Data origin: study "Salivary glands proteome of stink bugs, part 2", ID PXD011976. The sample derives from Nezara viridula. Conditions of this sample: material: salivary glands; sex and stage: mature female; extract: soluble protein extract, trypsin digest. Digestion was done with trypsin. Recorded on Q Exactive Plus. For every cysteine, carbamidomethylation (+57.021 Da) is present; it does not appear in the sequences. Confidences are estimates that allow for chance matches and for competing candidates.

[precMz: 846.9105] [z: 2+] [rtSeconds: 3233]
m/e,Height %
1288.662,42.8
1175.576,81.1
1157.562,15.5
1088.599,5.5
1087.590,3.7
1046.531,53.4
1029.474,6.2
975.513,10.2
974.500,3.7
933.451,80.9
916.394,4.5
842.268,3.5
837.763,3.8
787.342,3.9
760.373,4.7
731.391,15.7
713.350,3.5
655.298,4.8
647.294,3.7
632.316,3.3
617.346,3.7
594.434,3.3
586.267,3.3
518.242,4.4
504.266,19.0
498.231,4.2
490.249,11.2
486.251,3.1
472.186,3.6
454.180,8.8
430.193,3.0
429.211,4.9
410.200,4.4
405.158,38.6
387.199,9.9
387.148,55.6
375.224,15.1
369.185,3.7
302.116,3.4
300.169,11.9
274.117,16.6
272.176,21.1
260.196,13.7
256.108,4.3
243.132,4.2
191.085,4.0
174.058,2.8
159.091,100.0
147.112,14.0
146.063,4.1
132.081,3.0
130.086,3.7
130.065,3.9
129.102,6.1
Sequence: MSWLELSDNIEDLK - 99%
Calculated monoisotopic mass: 1691.8076 Da
Intensity explained: 85%
Bonds covered: 10 of 13
Protein: Extended synaptotagmin-2 (NEZAVI_LOCUS10600, A0A9P0HFT7)
Peaks accounted for:
| m/z | ion |
|---|---|
| 129.10 | y_1-H2O |
| 130.09 | y_1-NH3 |
| 147.11 | y_1 |
| 159.09 | immonium W |
| 191.09 | a_2 |
| 243.13 | int. LE |
| 256.11 | int. SW-H2O |
| 260.20 | y_2 |
| 272.18 | int. WL-CO |
| 274.12 | int. SW |
| 300.17 | int. WL |
| 375.22 | y_3 |
| 387.15 | b_3-H2O |
| 405.16 | b_3 |
| 429.21 | int. WLE |
| 430.19 | int. LSDN |
| 486.25 | y_4-H2O |
| 490.25 | a_4 |
| 504.27 | y_4 |
| 518.24 | b_4 |
| 617.35 | y_5 |
| 731.39 | y_6 |
| 760.37 | b_6 |
| 933.45 | y_8 |
| 1046.53 | y_9 |
| 1157.56 | y_10-H2O |
| 1175.58 | y_10 |
| 1288.66 | y_11 |